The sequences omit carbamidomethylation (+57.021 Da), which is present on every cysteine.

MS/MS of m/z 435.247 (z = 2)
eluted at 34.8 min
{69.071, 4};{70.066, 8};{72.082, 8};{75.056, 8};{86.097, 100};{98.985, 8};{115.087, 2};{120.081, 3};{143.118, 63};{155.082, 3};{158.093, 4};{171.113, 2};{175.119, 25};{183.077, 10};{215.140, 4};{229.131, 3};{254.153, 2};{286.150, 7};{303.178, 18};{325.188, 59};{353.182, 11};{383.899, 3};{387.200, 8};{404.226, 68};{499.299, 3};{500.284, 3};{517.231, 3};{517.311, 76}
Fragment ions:
m/z 86.097: immonium L/I
m/z 143.118: int(GI-CO)
m/z 155.082: a_2
m/z 158.093: y_1-NH3
m/z 171.113: int(GI)
m/z 175.119: y_1
m/z 183.077: b_2
m/z 215.140: int(IT)
m/z 229.131: y_2-NH3
m/z 286.150: y_3-NH3
m/z 303.178: y_3
m/z 325.188: a_4
m/z 353.182: b_4
m/z 387.200: y_4-NH3
m/z 404.226: y_4
m/z 499.299: y_5-H2O
m/z 500.284: y_5-NH3
m/z 517.311: y_5
Proposed peptide: [Gln->pyro-Glu]-QAGIITGAR (firm, 99%)
Calculated monoisotopic mass: 868.4767 Da
Share of listed intensity explained: 91%
Backbone bonds with an ion: 5 of 8
Neutral mass: 868.479 Da
Residues whose order the peaks leave open: Q1-A2, G3-I4, G7-A8

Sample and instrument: Digested with trypsin. MS/MS fragmentation: HCD.